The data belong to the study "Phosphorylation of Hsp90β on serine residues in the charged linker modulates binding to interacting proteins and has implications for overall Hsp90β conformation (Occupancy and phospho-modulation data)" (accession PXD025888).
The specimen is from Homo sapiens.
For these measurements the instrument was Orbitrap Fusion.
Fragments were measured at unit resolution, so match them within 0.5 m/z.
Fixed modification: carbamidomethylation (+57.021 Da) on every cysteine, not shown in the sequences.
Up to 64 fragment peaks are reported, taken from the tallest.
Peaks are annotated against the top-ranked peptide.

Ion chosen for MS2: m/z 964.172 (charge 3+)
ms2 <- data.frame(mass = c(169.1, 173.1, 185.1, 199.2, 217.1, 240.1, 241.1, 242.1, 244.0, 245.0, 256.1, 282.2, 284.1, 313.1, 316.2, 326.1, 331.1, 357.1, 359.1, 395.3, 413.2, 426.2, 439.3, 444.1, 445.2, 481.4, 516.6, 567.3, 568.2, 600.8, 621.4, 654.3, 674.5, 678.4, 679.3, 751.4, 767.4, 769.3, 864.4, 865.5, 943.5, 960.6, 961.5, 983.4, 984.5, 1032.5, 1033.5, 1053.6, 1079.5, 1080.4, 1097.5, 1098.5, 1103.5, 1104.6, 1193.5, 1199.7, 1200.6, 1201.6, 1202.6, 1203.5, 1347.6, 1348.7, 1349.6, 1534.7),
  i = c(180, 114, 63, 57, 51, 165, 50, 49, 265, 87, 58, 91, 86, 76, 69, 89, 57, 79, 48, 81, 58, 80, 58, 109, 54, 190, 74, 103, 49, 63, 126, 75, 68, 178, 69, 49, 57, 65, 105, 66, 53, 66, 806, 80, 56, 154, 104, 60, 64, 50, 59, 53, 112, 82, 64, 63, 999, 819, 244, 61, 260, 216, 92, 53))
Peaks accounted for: y1 +R(+10) at 185.1; y2 +P at 282.2; y3 +L at 395.3; y5 +PE at 621.4; y6 +G at 678.4; y7 +W at 864.4; y8 +P at 961.5; y8^2+ at 481.4; y9 +A at 1032.5; y10 +A at 1103.5; y11 +P at 1200.6; y11^2+ at 600.8; y12 +F at 1347.6; y12^2+ at 674.5; y14^2+ +SV at 767.4; b2 +DG at 173.1; b3 +A at 244.0; b4 +L at 357.1; b5 +S at 444.1; b8 +PVE at 769.3; b11 +LQS at 1097.5; y8-H2O at 943.5; b5-H2O at 426.2; b8-H2O at 751.4; b11-H2O at 1079.5; b12-NH3 at 1193.5; y7 M+1 at 865.5; y9 M+1 at 1033.5; y10 M+1 at 1104.6; y11 M+1 at 1201.6; y12 M+1 at 1348.7
Assignment: DGALSPVELQSLFSVFPAAPWGPELPR(+10) 0.99
PTMs: a heavy SILAC label on R27
Molecular formula: C129[13C]6H202N28[15N]4O38
Calculated mass: 2889.4940 Da
Explained intensity: 69%
Bonds covered: 18 of 26
Source protein: Mitochondrial Rho GTPase 2 (RHOT2, Q8IXI1)
Observed mass: 2889.494 Da